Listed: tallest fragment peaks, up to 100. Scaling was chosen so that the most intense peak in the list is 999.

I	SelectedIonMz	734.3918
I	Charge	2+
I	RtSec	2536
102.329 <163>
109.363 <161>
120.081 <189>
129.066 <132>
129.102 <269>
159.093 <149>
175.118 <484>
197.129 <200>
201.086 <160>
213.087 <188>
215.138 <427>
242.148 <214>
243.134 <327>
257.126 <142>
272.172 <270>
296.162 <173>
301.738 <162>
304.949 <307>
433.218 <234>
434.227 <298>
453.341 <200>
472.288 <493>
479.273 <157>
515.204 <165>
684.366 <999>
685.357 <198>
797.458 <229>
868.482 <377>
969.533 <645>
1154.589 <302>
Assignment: ELAGQTALPDISPR
Estimated confidence: high, 99%
Mods: none | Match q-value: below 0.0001 | Neutral mass: 1466.769 Da | Order not shown by the fragments: E1-L2, A3-Q5, P9-D10, I11-S12
Labelled peaks: 175.118 y1, 272.172 y2, 472.288 y4, 684.366 y6, 797.458 y7, 868.482 y8, 969.533 y9, 243.134 b2, 296.162 b3-H2O, 215.138 a2, 129.066 internal-AG, 213.087 internal-PD, 242.148 internal-LAG, 257.126 internal-AGQ

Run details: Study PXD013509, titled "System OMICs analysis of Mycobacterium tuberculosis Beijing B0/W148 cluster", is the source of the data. The sample comes from Mycobacterium tuberculosis. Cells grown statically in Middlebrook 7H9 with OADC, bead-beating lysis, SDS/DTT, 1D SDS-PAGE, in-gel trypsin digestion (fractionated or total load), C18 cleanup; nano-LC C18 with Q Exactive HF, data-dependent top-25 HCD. Recorded for this sample: material: cells; medium: Middlebrook 7H9 with OADC; extract: whole-cell lysate, in-gel trypsin digest. Protease used: trypsin.